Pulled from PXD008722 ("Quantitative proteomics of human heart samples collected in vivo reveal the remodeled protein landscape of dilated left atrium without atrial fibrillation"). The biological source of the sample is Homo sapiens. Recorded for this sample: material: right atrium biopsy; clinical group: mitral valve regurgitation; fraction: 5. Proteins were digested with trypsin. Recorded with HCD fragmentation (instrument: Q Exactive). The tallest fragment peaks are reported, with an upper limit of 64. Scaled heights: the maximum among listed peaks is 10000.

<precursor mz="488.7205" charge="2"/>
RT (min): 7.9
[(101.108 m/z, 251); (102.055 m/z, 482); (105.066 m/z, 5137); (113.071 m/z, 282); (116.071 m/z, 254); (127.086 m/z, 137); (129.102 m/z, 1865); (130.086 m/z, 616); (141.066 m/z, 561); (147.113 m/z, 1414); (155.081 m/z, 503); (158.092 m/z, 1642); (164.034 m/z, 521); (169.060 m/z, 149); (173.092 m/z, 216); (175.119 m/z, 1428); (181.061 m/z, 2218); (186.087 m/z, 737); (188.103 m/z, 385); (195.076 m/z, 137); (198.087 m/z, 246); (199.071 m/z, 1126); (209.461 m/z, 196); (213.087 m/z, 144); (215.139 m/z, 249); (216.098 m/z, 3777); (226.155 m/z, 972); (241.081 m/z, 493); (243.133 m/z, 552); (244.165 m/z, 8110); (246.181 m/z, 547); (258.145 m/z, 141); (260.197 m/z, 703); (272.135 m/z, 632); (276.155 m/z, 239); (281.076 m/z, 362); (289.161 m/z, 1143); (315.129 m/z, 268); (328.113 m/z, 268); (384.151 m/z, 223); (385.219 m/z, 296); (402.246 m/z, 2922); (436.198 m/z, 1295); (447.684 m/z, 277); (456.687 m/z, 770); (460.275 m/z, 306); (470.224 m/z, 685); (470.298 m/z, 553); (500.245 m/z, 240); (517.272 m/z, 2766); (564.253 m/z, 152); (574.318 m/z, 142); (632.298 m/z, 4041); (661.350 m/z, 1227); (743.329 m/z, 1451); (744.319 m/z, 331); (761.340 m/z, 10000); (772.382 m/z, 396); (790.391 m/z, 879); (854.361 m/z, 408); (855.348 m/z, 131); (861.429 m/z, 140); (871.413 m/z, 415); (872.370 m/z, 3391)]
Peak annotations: 761.340 -> y6, 632.298 -> y5, 216.098 -> b2, 872.370 -> y7-17, 402.246 -> y3, 517.272 -> y4, 158.092 -> y1-17, 743.329 -> y6-18, 175.119 -> y1, 436.198 -> y7-18^2, 289.161 -> y2, 199.071 -> b2-17, 272.135 -> y2-17, 102.055 -> immonium E, 188.103 -> a2, 744.319 -> y6-17, 385.219 -> y3-17, 328.113 -> b3-17, 198.087 -> b2-18, 500.245 -> y4-17
Likeliest peptide: SQEDDLNR (very strong, 99%)
Calculated monoisotopic mass: 975.4258 Da
Mass error: +0.7 ppm
Share of listed intensity explained: 52%
Bond coverage: 6 of 7
From protein: Epidermal growth factor receptor substrate 15-like 1 (EPS15L1, Q9UBC2)
Organism: Homo sapiens
Observed mass: 975.426 Da
Residues whose order the peaks leave open: S1-Q2